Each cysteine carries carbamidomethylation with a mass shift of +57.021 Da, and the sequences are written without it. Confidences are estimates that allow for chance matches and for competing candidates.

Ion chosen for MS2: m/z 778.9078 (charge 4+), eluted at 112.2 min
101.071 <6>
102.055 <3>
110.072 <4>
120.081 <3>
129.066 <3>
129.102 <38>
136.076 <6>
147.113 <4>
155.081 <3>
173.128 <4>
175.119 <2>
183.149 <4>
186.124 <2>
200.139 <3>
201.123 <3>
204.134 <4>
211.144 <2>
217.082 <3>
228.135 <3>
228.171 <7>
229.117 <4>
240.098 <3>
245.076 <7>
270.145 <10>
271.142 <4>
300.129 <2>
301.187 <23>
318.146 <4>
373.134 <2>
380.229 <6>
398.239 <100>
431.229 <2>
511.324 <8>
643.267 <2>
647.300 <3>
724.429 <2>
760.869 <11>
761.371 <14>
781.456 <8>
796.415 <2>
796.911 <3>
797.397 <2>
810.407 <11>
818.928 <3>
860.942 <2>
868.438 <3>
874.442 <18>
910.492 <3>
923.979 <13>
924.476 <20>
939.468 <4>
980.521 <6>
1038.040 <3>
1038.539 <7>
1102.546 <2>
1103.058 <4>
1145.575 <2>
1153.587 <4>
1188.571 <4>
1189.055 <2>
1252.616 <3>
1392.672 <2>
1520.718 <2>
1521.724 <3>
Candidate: VKPGYLGTAFAHYDVQVIDEQGNVLPPGK [confident]
Elemental formula: C143H218N36O42
Error: -0.3 ppm
Share of listed intensity explained: 77%
Cleavages seen: 14 of 28
Protein's organism: Mus musculus
Measured neutral mass: 3111.602 Da
Labelled peaks: 398.239: y4, 129.102: y1-18, 301.187: y3, 924.476: b17^2+ 13C, 874.442: b16^2+, 923.979: b17^2+, 810.407: b15^2+, 511.324: y5, 781.456: y8, 228.171: b2, 1038.539: b19^2+ 13C, 245.076: int(DE), 136.076: immonium Y, 380.229: y4-18, 101.071: immonium Q, 980.521: b18^2+, 1153.587: y11, 204.134: y2, 318.146: int(PGY), 229.117: int(ID), 271.142: int(GNV), 147.113: y1, 110.072: immonium H, 1038.040: b19^2+, 120.081: immonium F, 102.055: immonium E, 217.082: int(DE-28), 201.123: int(ID-28), 200.139: int(VQ-28), 228.135: int(VQ), 155.081: int(PG), 211.144: b2-17, 373.134: int(DEQ), 186.124: y2-18, 431.229: int(PGYL), 1102.546: b20^2+, 724.429: y7, 300.129: int(QGN)

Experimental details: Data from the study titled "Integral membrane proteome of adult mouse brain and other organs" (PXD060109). Derived from Mus musculus. Recorded for this sample: genotype: wild type; material: kidney; extract: integral membrane fraction (carbonate-extracted); time: adult. The protease here was trypsin.